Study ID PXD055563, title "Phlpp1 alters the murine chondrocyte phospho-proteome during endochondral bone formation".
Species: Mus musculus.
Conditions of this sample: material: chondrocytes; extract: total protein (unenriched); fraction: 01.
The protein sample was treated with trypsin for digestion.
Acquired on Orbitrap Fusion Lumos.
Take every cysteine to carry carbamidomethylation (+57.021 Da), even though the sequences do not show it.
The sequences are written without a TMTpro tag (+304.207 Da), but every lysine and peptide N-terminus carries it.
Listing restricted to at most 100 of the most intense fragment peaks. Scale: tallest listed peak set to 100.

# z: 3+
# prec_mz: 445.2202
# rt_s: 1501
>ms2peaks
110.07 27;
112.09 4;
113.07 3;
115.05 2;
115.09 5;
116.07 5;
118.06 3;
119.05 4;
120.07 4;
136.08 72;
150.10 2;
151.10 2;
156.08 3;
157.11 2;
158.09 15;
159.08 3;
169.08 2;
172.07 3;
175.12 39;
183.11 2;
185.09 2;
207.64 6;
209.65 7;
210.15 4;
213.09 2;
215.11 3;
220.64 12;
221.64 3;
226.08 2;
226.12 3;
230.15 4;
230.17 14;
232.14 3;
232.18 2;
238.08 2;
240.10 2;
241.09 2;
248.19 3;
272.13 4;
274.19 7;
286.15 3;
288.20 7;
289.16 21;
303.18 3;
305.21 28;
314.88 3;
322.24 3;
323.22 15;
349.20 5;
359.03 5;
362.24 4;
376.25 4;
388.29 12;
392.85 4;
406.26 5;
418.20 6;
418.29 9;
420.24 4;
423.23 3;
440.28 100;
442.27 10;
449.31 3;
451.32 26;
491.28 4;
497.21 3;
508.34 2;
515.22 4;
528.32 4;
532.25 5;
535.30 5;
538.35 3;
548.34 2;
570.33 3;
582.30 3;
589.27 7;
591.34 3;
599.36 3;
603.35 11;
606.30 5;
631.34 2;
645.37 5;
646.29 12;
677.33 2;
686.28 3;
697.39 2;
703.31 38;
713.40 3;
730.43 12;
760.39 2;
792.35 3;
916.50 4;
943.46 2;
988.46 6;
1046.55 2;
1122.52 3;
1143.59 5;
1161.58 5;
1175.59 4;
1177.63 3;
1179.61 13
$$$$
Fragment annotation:
* 175.12 = y1
* 232.14 = y2
* 289.16 = y3
* 418.20 = y4
* 532.25 = y5
* 589.27 = y6
* 646.29 = y7
* 703.31 = y8
* 631.34 = b2
* 157.11 = y1-H2O
* 158.09 = y1-NH3
* 215.11 = y2-NH3
* 272.13 = y3-NH3
* 515.22 = y5-NH3
* 686.28 = y8-NH3
* 440.28 = a1
* 603.35 = a2
* 115.05 = internal-GG
* 172.07 = internal-GN
* 112.09 = R-NH3 immonium
* 136.08 = Y immonium
* 305.21 = intact tag
Likeliest peptide: YYGGGNEGGR, probability 99%
PTMs: only the fixed ones
Chemical formula: C51[13C]7H85N15[15N]2O19
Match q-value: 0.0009
Observed mass: 1332.639 Da
Order taken from the database: Y1-Y2